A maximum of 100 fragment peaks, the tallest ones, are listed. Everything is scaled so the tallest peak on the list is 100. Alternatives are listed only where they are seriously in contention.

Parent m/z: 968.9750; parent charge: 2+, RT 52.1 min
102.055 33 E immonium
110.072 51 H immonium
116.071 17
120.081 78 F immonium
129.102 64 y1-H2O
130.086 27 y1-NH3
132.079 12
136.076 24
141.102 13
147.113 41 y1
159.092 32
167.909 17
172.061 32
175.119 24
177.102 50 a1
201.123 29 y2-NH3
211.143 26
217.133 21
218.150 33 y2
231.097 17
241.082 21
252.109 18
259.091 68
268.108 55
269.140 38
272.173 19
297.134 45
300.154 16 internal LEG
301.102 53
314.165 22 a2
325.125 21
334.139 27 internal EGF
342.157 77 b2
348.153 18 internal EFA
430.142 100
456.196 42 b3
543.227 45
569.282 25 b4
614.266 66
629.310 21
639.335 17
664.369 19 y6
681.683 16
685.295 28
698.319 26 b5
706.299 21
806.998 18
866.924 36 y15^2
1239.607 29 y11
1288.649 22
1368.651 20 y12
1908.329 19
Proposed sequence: (cam)-FHNLEGFLEEFADIAK (confidence 80%); alternatively FH(cam)NLEGFLEEFADIAK (confidence 10%)
Positional isomers that this scan does not fully resolve.
Organism: Homo sapiens
Measured neutral mass: 1935.935 Da

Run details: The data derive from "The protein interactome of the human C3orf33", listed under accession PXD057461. The sample analysed here came from Homo sapiens. The sample: strain: U2OS; material: cells; genotype: stable expression of 3xFlag-tagged C3orf33; treatment: anti-Flag affinity purification; medium: DMEM high glucose with 10% FBS; extract: anti-Flag bead eluate (3xFlag peptide competition). Digested with trypsin. The peptides were measured on Q Exactive.